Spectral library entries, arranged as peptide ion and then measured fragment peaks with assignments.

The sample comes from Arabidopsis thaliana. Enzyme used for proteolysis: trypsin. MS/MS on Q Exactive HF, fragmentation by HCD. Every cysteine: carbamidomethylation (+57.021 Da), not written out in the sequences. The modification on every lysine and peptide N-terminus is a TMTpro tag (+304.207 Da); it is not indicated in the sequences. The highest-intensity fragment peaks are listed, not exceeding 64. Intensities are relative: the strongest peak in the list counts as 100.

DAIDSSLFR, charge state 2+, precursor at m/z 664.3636
102.056 6
110.072 26
112.087 9 imm R-17
115.087 6
116.071 6
120.081 38 imm F
136.076 22
158.093 16 y1-17
173.150 6
175.119 64 y1
190.098 9
230.171 40
232.177 10
255.146 5
270.145 7
305.161 18 y2-17
305.214 41 intact tag
322.188 8 y2
376.288 9
388.288 11
390.304 11
404.283 24
418.246 7 y3-17
418.298 16
420.241 18 b1
434.257 7
451.320 40
491.279 13 b2
501.336 47
503.352 10
522.307 6 y4
537.369 7
548.376 6
549.376 8
569.339 7
579.330 5
591.326 7 y5-18
604.363 10 b3
609.336 100 y5
615.381 5
616.435 11
633.397 6
636.406 7
646.391 6
662.377 5
687.382 8
719.390 18 b4
724.362 5 y6
806.433 6
875.461 8
893.472 9
908.505 47
1153.615 8 b8
1155.620 11
1167.625 8
1168.625 13
1169.628 13
1169.741 5
1170.632 24
1170.735 7
1171.637 31
1171.724 8
1172.473 6
1172.640 38
Confidence: very high, 99%

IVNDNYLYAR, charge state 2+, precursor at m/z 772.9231
112.087 6 imm R-17
116.071 5
136.076 43 imm Y
158.093 9 y1-17
175.119 49 y1
229.130 9 y2-17
230.077 7 internal ND
230.170 24
232.177 6
235.108 5 internal YA
246.156 10 y2
250.119 4 internal NY-28
278.114 6 internal NY
305.214 31 intact tag
344.121 5 internal NDN
388.288 6
390.304 25 a1
391.198 9 internal NYL
392.193 13 y3-17
409.220 10 y3
417.294 4
418.298 49 b1
443.189 4 internal VNDN
450.317 7
451.320 43
489.337 7
507.184 9 internal NDNY
512.276 6
517.367 14 b2
520.343 6
522.304 7 y4
606.252 6
631.410 7 b3
685.367 9 y5
719.422 5
740.948 6
746.437 19 b4
782.384 11 y6-17
799.410 100 y6
848.469 14
860.480 27 b5
897.413 4 y7-17
914.435 7 y7
961.554 11
995.549 5 a6
1011.453 5 y8-17
1023.544 13 b6
1028.478 10 y8
1096.552 5
1127.548 21 y9
1136.627 5 b7
1240.633 4
1315.676 9
1367.683 5
1369.690 6
1370.692 9
1371.694 11
1372.699 13
1384.707 16
1385.706 24
1386.710 24
1387.714 44
1388.717 58
1389.721 68
Confidence: very high, 99%